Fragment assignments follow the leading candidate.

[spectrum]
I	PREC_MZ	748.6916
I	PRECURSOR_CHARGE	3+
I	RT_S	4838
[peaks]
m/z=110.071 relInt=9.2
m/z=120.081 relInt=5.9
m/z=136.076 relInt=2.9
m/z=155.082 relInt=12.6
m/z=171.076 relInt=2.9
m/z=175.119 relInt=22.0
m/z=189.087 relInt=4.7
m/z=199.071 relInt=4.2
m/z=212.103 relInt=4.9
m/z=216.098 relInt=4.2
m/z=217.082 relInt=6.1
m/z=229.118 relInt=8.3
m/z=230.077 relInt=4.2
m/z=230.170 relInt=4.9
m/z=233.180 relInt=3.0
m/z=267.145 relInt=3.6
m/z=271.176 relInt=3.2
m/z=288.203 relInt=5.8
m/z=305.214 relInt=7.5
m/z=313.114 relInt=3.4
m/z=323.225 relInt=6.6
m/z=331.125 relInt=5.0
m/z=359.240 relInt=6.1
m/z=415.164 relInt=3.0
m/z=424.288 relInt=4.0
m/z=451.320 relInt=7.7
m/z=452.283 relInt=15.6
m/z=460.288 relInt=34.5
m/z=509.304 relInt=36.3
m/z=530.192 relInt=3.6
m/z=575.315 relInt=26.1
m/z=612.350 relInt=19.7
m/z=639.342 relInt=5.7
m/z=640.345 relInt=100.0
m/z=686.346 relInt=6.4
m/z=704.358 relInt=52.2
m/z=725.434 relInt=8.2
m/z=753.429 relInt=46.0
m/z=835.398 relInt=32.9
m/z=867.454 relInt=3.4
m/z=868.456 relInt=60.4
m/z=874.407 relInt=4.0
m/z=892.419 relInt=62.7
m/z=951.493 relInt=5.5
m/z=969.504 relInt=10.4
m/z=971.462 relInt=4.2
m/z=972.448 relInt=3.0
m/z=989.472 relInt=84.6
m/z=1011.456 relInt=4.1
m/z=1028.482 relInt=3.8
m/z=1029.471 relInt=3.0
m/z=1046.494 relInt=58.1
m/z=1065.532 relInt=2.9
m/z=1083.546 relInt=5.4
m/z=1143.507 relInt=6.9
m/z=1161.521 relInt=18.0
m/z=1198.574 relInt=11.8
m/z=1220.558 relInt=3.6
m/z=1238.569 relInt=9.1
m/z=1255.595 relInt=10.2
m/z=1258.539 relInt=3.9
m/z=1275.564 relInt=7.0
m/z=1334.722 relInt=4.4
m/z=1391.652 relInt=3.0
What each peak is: 120.081 Imm-F; 155.082 internal GP; 175.119 y1; 189.087 internal DT-28; 199.071 internal DT-18; 212.103 internal GPG; 216.098 internal TN; 217.082 internal DT; 229.118 internal LD; 230.077 internal ND; 271.176 y2-17; 288.203 y2; 305.214 tag ion; 313.114 internal DTN-18; 331.125 internal DTN; 359.240 y3; 415.164 internal PGME; 424.288 a1; 452.283 b1; 460.288 y4; 509.304 b2; 530.192 internal PGMED; 575.315 y5; 612.350 a3; 640.345 b3; 686.346 y6-18; 704.358 y6; 725.434 a4; 753.429 b4; 835.398 y7; 868.456 b5; 874.407 y8-18; 892.419 y8; 951.493 b6-18; 969.504 b6; 971.462 y9-18; 972.448 y9-17; 989.472 y9; 1028.482 y10-18; 1029.471 y10-17; 1046.494 y10; 1065.532 b7-18; 1083.546 b7; 1143.507 y11-18; 1161.521 y11; 1198.574 b8; 1238.569 b9-17; 1255.595 b9; 1258.539 y12-17; 1275.564 y12; 1391.652 b11-18
Top hit: [+304.2071]-FGMLDTNDGPGMEDTALR (prob. 99%)
Modifications: a TMTpro tag on the N-terminus; Chemical formula: C88[13C]7H151N23[15N]2O33S2; Calculated monoisotopic mass: 2243.0523 Da; Mass error: +0.3 ppm; Bond coverage: 17 of 17; Protein's organism: Rattus norvegicus; Precursor neutral mass: 2243.053 Da

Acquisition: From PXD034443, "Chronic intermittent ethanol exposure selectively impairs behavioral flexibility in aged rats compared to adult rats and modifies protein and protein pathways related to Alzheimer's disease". The sample derives from Rattus norvegicus. Conditions of this sample: material: hippocampus; time: aged (70 weeks old at start); tmt mix: ethanol gavage and water gavage rats; fraction: 21. The protease used was trypsin. The instrument was Q Exactive HF.